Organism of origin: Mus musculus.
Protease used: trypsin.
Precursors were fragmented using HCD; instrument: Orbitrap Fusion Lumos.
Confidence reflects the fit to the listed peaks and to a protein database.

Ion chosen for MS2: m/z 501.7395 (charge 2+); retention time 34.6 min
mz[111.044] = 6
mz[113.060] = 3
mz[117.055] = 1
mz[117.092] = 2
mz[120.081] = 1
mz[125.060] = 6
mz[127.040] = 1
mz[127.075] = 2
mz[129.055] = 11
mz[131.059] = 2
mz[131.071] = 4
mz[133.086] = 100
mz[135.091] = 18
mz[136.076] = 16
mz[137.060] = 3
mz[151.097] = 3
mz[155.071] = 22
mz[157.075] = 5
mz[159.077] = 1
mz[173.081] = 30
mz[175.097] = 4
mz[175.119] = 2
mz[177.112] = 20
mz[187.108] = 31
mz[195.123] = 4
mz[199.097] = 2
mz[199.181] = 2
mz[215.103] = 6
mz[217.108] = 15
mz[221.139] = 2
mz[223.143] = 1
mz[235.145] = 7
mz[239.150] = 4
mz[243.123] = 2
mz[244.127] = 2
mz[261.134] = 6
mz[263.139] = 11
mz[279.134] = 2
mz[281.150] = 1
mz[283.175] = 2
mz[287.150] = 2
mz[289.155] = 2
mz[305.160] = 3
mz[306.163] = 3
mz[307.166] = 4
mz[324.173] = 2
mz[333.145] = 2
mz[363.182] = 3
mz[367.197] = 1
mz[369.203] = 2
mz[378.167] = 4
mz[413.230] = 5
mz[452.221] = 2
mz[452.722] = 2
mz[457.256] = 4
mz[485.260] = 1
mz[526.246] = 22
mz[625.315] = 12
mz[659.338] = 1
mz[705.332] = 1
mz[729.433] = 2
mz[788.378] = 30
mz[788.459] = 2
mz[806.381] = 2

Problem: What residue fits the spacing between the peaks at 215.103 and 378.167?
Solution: A difference of 163.064 is observed; it matches tyrosine (Y), residue mass 163.063.

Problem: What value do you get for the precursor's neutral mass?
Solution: Take the m/z, subtract 1.00728, multiply what remains by 2, and you get 1001.464 Da.

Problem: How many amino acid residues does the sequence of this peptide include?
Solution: The peptide has 8 residues.

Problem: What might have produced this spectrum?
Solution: DVYVYGMR (confident, 99%)

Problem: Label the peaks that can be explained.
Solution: immonium Y = 136.076 | y1 = 175.119 | a2 = 187.108 | b2 = 215.103 | y2 = 306.163 | y3 = 363.182 | b3 = 378.167 | y4 = 526.246 | y5 = 625.315 | y6 = 788.378

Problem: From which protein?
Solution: Polyunsaturated fatty acid 5-lipoxygenase (Alox5, P48999), residues 512 to 519.